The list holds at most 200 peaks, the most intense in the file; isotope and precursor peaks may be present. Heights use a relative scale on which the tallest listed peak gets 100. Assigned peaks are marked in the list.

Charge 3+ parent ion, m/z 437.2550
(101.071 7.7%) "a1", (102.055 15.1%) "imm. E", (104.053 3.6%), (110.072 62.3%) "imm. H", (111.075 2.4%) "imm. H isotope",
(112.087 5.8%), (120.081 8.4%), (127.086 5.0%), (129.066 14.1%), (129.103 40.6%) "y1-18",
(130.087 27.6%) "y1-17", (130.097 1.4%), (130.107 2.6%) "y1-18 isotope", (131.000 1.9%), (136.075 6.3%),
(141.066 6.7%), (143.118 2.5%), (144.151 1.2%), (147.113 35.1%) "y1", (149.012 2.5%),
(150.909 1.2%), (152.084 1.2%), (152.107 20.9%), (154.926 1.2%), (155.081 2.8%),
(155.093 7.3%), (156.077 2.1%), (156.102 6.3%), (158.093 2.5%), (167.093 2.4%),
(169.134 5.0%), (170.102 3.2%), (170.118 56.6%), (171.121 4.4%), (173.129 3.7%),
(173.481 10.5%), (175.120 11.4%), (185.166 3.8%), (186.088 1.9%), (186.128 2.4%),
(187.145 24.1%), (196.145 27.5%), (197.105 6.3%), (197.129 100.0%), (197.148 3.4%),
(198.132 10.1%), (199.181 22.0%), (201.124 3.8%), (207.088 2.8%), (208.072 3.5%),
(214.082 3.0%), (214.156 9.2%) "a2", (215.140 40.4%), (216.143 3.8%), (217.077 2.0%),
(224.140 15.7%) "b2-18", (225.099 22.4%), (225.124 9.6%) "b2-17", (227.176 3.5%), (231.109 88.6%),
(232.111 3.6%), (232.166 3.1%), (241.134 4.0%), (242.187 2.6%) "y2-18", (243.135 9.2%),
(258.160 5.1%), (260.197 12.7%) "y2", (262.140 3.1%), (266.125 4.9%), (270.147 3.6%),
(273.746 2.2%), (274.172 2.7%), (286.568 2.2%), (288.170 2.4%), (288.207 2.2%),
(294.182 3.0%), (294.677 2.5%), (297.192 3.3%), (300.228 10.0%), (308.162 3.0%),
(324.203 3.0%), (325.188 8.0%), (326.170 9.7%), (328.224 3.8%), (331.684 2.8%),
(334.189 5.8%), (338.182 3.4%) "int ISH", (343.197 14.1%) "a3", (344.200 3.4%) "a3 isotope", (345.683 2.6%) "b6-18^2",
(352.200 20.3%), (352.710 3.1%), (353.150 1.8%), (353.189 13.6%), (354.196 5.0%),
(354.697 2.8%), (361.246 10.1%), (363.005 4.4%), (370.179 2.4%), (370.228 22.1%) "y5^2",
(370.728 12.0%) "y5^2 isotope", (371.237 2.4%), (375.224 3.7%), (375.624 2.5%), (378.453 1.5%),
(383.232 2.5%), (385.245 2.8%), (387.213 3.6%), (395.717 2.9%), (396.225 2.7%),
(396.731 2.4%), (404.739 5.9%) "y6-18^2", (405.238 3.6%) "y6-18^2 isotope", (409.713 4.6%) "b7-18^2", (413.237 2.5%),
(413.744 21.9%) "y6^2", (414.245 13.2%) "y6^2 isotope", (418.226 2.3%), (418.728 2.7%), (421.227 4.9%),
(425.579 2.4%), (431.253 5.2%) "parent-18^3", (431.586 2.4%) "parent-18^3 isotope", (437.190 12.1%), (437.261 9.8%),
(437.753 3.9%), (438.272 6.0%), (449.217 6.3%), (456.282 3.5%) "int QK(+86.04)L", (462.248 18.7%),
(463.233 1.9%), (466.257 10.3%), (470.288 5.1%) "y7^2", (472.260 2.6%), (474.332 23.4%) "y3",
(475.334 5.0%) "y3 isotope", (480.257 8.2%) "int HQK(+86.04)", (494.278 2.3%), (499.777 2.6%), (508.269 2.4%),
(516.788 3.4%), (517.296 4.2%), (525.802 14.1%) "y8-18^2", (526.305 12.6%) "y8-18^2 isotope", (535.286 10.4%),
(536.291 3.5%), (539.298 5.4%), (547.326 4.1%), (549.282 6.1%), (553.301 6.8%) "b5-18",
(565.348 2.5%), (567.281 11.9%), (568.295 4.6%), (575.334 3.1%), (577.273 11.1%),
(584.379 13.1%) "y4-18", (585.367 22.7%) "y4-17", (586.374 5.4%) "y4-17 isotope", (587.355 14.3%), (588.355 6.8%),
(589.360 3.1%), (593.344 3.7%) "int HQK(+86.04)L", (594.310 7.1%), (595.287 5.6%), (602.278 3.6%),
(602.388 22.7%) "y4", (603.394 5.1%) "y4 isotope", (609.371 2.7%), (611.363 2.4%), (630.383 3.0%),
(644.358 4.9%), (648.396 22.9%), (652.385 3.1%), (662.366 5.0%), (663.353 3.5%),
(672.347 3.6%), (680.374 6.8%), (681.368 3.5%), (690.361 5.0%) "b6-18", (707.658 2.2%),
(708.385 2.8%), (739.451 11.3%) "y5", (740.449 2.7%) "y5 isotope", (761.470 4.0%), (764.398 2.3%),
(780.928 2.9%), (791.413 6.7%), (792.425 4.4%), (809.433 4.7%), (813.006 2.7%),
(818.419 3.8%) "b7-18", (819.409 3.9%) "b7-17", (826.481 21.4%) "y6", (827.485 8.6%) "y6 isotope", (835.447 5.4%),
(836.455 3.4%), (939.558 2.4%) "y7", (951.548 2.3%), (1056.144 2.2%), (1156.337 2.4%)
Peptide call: QLEISHQK(+86.04)LK (prob. 0.90)
Elemental formula: C58H100N16O18
Monoisotopic mass: 1308.7402 Da
Error: +2.3 ppm
Bond coverage: 7 of 9
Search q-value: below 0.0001
Protein match: Alpha-2-macroglobulin receptor-associated protein (Lrpap1, P55302)
Residues: 300-309
Taxon: Mus musculus
Stretches of unproven order: Q1-E3

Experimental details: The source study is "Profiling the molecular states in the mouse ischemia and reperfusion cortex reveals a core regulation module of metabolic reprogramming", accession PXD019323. Material from Mus musculus was analysed. Enzymatic digestion was performed using trypsin. Acquisition: HCD on Q Exactive Plus.